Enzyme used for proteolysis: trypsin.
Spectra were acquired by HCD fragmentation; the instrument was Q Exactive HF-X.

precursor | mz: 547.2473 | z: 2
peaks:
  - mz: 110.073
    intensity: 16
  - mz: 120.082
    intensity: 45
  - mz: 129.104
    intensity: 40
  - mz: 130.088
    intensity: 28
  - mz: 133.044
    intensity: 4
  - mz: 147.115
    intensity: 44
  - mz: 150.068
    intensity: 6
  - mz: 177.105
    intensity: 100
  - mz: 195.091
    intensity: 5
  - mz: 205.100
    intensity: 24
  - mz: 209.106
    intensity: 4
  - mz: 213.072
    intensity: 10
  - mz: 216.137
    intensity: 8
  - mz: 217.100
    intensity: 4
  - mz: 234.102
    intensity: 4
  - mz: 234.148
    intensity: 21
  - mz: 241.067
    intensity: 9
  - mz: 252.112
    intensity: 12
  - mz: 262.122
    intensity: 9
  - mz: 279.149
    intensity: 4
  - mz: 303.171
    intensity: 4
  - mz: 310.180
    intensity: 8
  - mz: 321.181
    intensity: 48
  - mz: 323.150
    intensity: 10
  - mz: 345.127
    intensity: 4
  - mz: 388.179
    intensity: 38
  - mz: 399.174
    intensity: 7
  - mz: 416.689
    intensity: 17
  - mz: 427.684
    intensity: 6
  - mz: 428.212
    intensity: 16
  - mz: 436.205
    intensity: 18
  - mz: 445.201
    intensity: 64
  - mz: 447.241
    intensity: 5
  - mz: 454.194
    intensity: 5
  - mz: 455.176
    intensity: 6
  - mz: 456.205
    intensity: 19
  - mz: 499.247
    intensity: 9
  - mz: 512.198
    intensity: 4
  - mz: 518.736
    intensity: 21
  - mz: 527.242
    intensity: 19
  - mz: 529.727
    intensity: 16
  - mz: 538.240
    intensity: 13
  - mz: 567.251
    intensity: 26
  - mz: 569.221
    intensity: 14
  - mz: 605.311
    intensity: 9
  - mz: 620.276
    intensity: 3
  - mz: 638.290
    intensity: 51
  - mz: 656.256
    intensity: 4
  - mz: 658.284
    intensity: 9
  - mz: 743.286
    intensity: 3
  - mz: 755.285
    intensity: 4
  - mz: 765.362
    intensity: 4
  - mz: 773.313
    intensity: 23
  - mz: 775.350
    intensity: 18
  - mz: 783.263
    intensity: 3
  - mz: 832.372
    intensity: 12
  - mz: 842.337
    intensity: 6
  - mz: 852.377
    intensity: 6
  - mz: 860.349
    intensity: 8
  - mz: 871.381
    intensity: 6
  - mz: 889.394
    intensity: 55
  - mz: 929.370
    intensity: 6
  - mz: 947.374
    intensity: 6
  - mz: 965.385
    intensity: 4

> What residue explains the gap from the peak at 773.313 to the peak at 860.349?
The difference is 87.036, which corresponds to serine (S), residue mass 87.032.

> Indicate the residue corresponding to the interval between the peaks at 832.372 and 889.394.
Taking the difference yields 57.022, in agreement with glycine (G), residue mass 57.021.

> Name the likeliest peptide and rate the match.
{"GFGGHAMDSSK": 0.99}

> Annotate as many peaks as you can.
[(110.073, "imm. H"), (120.082, "imm. F"), (129.104, "y(1)-H2O"), (130.088, "y(1)-NH3"), (147.115, "y(1)"), (177.105, "a(2)"), (195.091, "GH internal"), (205.100, "b(2)"), (209.106, "HA internal"), (216.137, "y(2)-H2O"), (234.148, "y(2)"), (252.112, "GGH internal"), (262.122, "b(3)"), (303.171, "y(3)-H2O"), (321.181, "y(3)"), (323.150, "GGHA internal"), (388.179, "y(7)²⁺"), (416.689, "y(8)²⁺"), (428.212, "a(5)"), (436.205, "y(4)"), (445.201, "y(9)²⁺"), (455.176, "HAMD internal"), (456.205, "b(5)"), (499.247, "a(6)"), (518.736, "y(10)²⁺"), (527.242, "b(6)"), (538.240, "precursor-H2O²⁺"), (567.251, "y(5)"), (620.276, "y(6)-H2O"), (638.290, "y(6)"), (658.284, "b(7)"), (773.313, "b(8)"), (775.350, "y(7)"), (832.372, "y(8)"), (842.337, "b(9)-H2O"), (860.349, "b(9)"), (871.381, "y(9)-H2O"), (889.394, "y(9)"), (929.370, "b(10)-H2O"), (947.374, "b(10)")]

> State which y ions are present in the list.
y1, y2, y3, y4, y5, y6, y7, y8, y9 and y10.

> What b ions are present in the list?
b2, b3, b5, b6, b7, b8, b9 and b10.